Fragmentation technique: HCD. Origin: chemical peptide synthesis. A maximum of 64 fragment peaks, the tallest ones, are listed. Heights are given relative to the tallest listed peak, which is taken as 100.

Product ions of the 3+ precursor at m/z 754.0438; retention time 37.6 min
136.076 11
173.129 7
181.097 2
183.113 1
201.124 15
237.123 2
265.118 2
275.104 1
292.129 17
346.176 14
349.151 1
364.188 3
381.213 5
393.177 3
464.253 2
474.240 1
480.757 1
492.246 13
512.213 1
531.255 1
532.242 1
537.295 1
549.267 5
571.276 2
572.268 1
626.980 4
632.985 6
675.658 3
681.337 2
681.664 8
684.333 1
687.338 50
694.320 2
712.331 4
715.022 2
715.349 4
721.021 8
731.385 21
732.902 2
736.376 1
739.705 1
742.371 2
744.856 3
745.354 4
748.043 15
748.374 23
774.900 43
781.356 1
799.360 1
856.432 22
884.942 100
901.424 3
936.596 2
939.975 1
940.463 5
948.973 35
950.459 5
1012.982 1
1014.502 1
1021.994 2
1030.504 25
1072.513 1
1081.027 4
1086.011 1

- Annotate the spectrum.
  y15^2+ 884.94, y17^3+ 687.34, y13^2+ 774.90, y16^2+ 948.97, y17^2+ 1030.50, precursor-NH3^3+ 748.37, y14^2+ 856.43, y12^2+ 731.39, int(YQ) 292.13, precursor-H2O^3+ 748.04, b2 201.12, b3-H2O 346.18, b4 492.25, immonium Y 136.08, y18^3+ 721.02, a2 173.13, y16^3+ 632.99, b16-H2O^2+ 940.46, b5 549.27, b6 712.33, y18^2+ 1081.03, int(TYQ) 393.18, b3 364.19, b6-H2O 694.32, int(TY-CO) 237.12, y17-NH3^2+ 1021.99, a4 464.25, int(TY) 265.12, b2-H2O 183.11, int(YQG) 349.15, b7-H2O 781.36, y8^2+ 480.76, b5-H2O 531.26, b5-NH3 532.24, b7 799.36, b4-H2O 474.24, a6 684.33, y9^2+ 537.30, y18-NH3^2+ 1072.51, int(YQGY) 512.21, y16-H2O^2+ 939.98

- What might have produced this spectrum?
  VTYQGYSPYQLTWGRPSTR (99%)